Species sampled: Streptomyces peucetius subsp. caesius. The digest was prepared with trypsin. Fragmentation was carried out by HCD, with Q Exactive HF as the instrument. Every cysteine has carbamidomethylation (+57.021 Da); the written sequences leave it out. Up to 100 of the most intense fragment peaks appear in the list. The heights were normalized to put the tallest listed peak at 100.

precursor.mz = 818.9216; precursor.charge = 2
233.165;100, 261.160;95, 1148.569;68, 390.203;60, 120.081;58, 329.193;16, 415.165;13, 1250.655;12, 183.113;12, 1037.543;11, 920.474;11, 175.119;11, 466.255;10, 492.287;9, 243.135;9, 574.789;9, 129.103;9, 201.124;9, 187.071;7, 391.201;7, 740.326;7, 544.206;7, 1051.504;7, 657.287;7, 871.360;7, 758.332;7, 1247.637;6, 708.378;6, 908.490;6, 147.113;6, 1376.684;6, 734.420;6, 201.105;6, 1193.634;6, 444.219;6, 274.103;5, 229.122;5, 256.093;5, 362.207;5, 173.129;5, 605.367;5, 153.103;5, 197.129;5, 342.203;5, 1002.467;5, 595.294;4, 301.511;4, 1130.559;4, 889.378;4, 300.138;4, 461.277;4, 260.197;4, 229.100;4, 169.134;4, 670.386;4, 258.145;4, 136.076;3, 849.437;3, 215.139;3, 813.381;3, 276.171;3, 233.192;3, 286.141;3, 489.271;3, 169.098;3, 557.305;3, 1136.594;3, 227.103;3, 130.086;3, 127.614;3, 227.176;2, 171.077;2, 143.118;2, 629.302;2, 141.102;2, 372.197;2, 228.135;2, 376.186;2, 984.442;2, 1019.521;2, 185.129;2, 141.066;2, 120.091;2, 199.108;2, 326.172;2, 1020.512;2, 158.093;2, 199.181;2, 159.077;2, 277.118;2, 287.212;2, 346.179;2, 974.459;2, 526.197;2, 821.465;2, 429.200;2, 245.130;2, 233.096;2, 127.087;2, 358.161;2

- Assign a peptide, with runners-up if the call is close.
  {"FLEVPMADELTMLK": 0.99}

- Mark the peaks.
  120.08 imm(F), 129.10 y(1)-H2O, 130.09 y(1)-NH3, 147.11 y(1), 159.08 int AD-CO, 169.13 int VP-CO, 187.07 int AD, 197.13 int VP, 201.11 int PM-CO, 215.14 int LT, 229.10 int PM, 233.10 int TM, 233.17 a(2), 243.14 int LE, 245.13 int ML, 260.20 y(2), 261.16 b(2), 300.14 int PMA, 326.17 int EVP, 342.20 int LEV, 346.18 int LTM, 358.16 int DEL, 362.21 a(3), 390.20 b(3), 415.17 int PMAD, 429.20 int ADEL, 461.28 a(4), 489.27 b(4), 492.29 y(4), 544.21 int PMADE, 574.79 y(10)++, 605.37 y(5), 657.29 int PMADEL, 849.44 y(7), 920.47 y(8), 1130.56 y(10)-H2O, 1148.57 y(10), 1247.64 y(11), 1376.68 y(12)

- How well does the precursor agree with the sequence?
  The calculated m/z equals 818.9199; accordingly, the error equals +2.1 ppm.

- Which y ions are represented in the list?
  y1, y2, y4, y5, y7, y8, y10, y11 and y12.